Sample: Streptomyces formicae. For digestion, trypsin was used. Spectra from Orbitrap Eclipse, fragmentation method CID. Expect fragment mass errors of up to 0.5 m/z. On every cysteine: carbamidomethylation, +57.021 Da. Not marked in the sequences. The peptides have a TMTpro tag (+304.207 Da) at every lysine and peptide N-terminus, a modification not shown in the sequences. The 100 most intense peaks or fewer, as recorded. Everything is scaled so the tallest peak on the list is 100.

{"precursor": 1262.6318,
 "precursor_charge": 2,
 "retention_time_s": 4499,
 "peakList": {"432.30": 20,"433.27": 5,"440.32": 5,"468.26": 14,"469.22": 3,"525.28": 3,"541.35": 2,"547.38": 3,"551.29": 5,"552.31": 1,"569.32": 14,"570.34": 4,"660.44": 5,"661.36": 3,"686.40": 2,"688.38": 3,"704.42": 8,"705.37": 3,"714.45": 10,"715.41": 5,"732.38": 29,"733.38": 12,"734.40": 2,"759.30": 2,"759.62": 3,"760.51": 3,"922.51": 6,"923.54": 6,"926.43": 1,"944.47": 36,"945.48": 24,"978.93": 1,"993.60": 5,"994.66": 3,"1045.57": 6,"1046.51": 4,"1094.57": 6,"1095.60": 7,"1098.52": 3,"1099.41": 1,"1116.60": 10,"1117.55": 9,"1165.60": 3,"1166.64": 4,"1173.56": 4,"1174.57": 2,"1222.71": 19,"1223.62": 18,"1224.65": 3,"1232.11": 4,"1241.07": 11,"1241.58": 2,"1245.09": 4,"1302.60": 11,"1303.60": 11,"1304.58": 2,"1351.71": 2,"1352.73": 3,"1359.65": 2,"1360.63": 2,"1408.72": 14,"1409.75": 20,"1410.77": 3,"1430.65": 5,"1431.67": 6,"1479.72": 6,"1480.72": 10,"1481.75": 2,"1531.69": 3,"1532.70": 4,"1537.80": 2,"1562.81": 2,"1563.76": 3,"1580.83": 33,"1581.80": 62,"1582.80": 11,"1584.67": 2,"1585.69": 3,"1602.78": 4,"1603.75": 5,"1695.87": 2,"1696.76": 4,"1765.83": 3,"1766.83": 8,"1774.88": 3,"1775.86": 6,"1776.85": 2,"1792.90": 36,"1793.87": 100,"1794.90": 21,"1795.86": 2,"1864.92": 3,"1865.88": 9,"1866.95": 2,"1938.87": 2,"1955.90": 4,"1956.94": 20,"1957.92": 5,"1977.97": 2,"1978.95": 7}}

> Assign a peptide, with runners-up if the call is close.
YTYPDTAGEGATAYVIDTGVR
Est. probability: 0.99
Other possibilities: none found

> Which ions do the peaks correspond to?
432.30: y4
433.27: y4 iso1
440.32: a1
468.26: b1
469.22: b1 iso1
541.35: a2
547.38: y5
551.29: b2-H2O
569.32: b2
570.34: b2 iso1
660.44: y6
661.36: y6 iso1
704.42: a3
714.45: b3-H2O
732.38: b3
733.38: b3 iso1
922.51: y8
926.43: b5-H2O
944.47: b5
945.48: b5 iso1
993.60: y9
994.66: y9 iso1
1045.57: b6
1046.51: b6 iso1
1094.57: y10
1098.52: b7-H2O
1099.41: b7-H2O iso1
1116.60: b7
1117.55: b7 iso1
1165.60: y11
1173.56: b8
1174.57: b8 iso1
1222.71: y12
1223.62: y12 iso1
1302.60: b9
1351.71: y13
1359.65: b10
1408.72: y14
1430.65: b11
1479.72: y15
1531.69: b12
1532.70: b12 iso1
1562.81: y16-H2O
1563.76: y16-NH3
1580.83: y16
1584.67: b13-H2O
1602.78: b13
1695.87: y17
1765.83: b14
1774.88: y18-H2O
1775.86: y18-NH3
1776.85: y18-NH3 iso1
1792.90: y18
1864.92: b15
1955.90: y19
1977.97: b16